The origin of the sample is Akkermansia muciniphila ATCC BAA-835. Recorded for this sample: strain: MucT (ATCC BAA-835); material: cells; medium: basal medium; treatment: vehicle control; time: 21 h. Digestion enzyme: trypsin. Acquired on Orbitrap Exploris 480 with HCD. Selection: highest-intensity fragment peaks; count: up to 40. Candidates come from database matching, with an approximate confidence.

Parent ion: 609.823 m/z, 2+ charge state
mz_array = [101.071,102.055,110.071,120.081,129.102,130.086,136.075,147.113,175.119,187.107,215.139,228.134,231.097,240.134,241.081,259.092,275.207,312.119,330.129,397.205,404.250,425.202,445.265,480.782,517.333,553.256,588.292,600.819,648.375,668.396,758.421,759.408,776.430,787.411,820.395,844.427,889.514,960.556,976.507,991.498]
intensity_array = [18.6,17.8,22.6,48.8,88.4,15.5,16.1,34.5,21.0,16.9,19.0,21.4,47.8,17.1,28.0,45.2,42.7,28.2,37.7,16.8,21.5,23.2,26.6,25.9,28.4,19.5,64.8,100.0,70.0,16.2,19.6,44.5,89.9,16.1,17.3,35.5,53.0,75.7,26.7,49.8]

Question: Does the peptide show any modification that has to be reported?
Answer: No, nothing to report.

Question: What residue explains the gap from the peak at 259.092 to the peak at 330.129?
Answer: With a residue mass of 71.037, alanine (A) matches the gap of 71.037.

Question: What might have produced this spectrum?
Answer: EEALQMLEKK
Conf.: 99%
Also possible: none in contention

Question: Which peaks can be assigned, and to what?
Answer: 147.11 [y1], 275.21 [y2], 404.25 [y3], 517.33 [y4], 648.38 [y5], 776.43 [y6], 889.51 [y7], 445.27 [y7^2+], 960.56 [y8], 480.78 [y8^2+], 259.09 [b2], 330.13 [b3], 129.10 [y1-H2O], 130.09 [y1-NH3], 758.42 [y6-H2O], 759.41 [y6-NH3], 241.08 [b2-H2O], 312.12 [b3-H2O], 425.20 [b4-H2O], 553.26 [b5-H2O], 102.06 [a1], 231.10 [a2], 600.82 [parent-H2O^2+], 101.07 [imm Q]